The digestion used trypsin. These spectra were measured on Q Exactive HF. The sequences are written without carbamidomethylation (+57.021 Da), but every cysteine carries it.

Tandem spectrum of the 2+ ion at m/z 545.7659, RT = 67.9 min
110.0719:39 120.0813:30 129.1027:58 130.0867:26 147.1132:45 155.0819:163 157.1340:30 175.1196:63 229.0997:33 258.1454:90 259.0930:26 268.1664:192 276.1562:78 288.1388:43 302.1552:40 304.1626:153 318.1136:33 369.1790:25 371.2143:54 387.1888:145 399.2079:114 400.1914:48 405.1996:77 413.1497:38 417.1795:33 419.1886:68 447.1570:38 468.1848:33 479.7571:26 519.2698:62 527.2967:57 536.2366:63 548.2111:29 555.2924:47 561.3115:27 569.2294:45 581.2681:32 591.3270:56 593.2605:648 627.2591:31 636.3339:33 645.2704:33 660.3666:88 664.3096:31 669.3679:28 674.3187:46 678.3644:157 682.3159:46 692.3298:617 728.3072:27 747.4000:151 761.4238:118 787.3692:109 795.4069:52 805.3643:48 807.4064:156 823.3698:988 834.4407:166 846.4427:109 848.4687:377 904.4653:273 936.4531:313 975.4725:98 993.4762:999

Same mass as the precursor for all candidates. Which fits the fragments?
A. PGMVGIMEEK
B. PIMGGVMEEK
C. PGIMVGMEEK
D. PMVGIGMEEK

Option: C; peptide: PGIMVGMEEK.

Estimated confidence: confident
Interpreted peaks: y1-H2O 129.1027; y1-NH3 130.0867; y1 147.1132; b2 155.0819; y2-H2O 258.1454; internal-EE 259.0930; b3 268.1664; y2 276.1562; internal-MVG 288.1388; internal-GIM 302.1552; internal-GME 318.1136; a4 371.2143; y3-H2O 387.1888; b4 399.2079; y3 405.1996; internal-VGME 417.1795; internal-GMEE 447.1570; y4 536.2366; b6 555.2924; y5 593.2605; y6-H2O 674.3187; y6 692.3298; y7-H2O 805.3643; y7 823.3698; y8 936.4531; y9-H2O 975.4725; y9 993.4762